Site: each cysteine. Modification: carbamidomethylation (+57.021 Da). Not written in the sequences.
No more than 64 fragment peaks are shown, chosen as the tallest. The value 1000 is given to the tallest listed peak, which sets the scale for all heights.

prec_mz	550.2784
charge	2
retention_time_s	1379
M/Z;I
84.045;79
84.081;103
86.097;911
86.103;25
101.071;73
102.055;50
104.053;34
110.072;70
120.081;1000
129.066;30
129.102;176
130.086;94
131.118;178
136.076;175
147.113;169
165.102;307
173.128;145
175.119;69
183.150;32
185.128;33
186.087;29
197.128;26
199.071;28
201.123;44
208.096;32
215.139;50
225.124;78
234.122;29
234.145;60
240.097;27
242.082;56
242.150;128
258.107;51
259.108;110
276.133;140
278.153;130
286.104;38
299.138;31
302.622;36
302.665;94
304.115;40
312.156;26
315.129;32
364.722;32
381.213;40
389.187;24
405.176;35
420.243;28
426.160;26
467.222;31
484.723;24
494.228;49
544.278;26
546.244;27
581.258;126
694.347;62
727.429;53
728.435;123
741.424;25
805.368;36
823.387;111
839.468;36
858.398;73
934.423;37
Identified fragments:
ion	m/z
y1	147.113
y2	234.145
y3	381.213
y4	544.278
y7	858.398
b2	242.150
y1-H2O	129.102
y1-NH3	130.086
y8-H2O++	484.723
b2-NH3	225.124
internal-AN	186.087
internal-ANE	315.129
immonium E-H2O	84.045
immonium K-NH3	84.081
immonium L/I	86.097
immonium Q	101.071
immonium E	102.055
immonium F	120.081
immonium Y	136.076
Possible sequences:
- IQANEYFSK, probability 90%
Mods: none
Molecular formula: C50H74N12O16
Calculated mass: 1098.5346 Da
Matched intensity: 54%
Cleavages seen: 5 of 8
Taxon: Echinococcus multilocularis
Neutral mass: 1098.542 Da
Order not shown by the fragments: I1-Q2, A3-E5
Probably mixed in: FQEISSEMK, charge 2, m/z 549.76; its peaks: b2 276.133, y2 278.153, b3 405.176, y4 494.228, y5 581.258, y6 694.347, y7 823.387

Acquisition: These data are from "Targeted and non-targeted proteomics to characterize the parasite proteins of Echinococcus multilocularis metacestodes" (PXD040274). This one is from Echinococcus multilocularis. The protease here was trypsin. Fragmentation was done with HCD.